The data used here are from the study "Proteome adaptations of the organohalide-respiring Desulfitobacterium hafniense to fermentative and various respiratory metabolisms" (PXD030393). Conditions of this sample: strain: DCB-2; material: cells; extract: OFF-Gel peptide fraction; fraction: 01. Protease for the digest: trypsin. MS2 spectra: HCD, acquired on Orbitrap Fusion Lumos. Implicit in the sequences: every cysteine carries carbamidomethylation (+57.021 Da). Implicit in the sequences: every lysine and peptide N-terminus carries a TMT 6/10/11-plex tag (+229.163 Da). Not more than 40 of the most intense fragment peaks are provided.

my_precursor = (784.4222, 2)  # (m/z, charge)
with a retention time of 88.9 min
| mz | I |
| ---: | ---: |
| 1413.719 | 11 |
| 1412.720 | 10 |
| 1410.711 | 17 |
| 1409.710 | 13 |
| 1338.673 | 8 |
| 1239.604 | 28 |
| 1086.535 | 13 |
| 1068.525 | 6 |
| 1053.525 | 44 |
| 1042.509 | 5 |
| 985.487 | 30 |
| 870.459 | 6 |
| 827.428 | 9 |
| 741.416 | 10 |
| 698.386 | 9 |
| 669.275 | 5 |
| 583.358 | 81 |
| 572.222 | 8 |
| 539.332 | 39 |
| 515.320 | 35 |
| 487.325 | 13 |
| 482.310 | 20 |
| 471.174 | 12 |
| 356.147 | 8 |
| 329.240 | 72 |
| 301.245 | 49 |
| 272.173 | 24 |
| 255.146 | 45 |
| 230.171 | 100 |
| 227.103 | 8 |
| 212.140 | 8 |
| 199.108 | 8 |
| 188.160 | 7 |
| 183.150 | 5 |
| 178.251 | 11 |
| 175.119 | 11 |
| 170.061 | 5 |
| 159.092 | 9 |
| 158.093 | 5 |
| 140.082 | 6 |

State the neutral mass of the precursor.
Taking the proton mass 1.00728 off the m/z and then multiplying by 2 gives 1566.830 Da.

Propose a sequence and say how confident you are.
VWPEEDTPIPR
Reliability: 99%
Not ruled out: -

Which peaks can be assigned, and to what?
[(230.171, "intact tag"), (583.358, "y(5)"), (329.240, "b(1)"), (301.245, "a(1)"), (255.146, "y(2)-NH3"), (1053.525, "y(9)"), (515.320, "b(2)"), (985.487, "b(6)"), (1239.604, "y(10)"), (272.173, "y(2)"), (482.310, "y(4)"), (1086.535, "b(7)"), (487.325, "a(2)"), (471.174, "PEED internal"), (175.119, "y(1)"), (741.416, "b(4)"), (159.092, "immonium W"), (827.428, "y(7)"), (698.386, "y(6)"), (572.222, "PEEDT internal"), (199.108, "TP internal"), (356.147, "PEE internal"), (227.103, "PE internal"), (870.459, "b(5)"), (1068.525, "b(7)-H2O"), (669.275, "PEEDTP internal"), (158.093, "y(1)-NH3")]

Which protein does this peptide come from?
Glyoxylate/hydroxypyruvate reductase B (Dhaf_2820, B8FXC5), residues 33 to 43.

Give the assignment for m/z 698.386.
What appears at m/z 698.386 is y(6), namely the last 6 residues (DTPIPR), charge 1+.

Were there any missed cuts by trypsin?
It has none.